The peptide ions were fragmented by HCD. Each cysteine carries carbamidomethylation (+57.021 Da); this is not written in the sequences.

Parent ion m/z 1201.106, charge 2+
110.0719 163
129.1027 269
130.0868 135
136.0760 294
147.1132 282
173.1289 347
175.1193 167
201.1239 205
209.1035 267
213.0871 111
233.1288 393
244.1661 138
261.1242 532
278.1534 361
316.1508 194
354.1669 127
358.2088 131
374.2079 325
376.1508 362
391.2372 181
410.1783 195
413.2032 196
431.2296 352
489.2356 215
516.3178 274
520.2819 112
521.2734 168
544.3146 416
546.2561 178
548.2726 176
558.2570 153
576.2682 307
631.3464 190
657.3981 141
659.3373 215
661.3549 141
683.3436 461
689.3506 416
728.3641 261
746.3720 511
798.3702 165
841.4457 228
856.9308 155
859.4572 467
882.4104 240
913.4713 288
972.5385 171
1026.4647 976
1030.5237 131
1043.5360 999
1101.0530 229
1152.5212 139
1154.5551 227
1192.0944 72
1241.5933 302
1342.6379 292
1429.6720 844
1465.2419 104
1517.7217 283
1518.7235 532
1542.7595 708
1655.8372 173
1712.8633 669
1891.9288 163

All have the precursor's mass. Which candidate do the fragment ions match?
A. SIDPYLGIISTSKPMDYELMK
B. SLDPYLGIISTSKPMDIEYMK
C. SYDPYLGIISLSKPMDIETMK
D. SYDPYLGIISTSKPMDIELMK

Option A: SIDPYLGIISTSKPMDYELMK. Match counts for b and y ions: 26 for A, 24 for B, 2 for C and 4 for D.

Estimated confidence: 0.99
Peak identities: 147.1132 (y1 +K); 278.1534 (y2 +M); 391.2372 (y3 +L); 520.2819 (y4 +E); 683.3436 (y5 +Y); 798.3702 (y6 +D); 1026.4647 (y8 +PM); 1154.5551 (y9 +K); 1241.5933 (y10 +S); 1342.6379 (y11 +T); 1429.6720 (y12 +S); 1542.7595 (y13 +I); 1655.8372 (y14 +I); 1712.8633 (y15 +G); 856.9308 (y15^2); 913.4713 (y16^2 +L); 1043.5360 (y18^2 +PY); 1101.0530 (y19^2 +D); 201.1239 (b2 +SI); 316.1508 (b3 +D); 413.2032 (b4 +P); 576.2682 (b5 +Y); 689.3506 (b6 +L); 746.3720 (b7 +G); 859.4572 (b8 +I); 972.5385 (b9 +I); 129.1027 (y1-H2O); 130.0868 (y1-NH3); 261.1242 (y2-NH3); 374.2079 (y3-NH3); 558.2570 (b5-H2O); 728.3641 (b7-H2O); 841.4457 (b8-H2O); 173.1289 (a2); 548.2726 (a5); 661.3549 (a6); 1192.0944 (prec-H2O^2); 213.0871 (int. DP); 376.1508 (int. DPY); 431.2296 (int. PYLG); 489.2356 (int. IDPY); 544.3146 (int. PYLGI); 657.3981 (int. PYLGII); 136.0760 (imm. Y)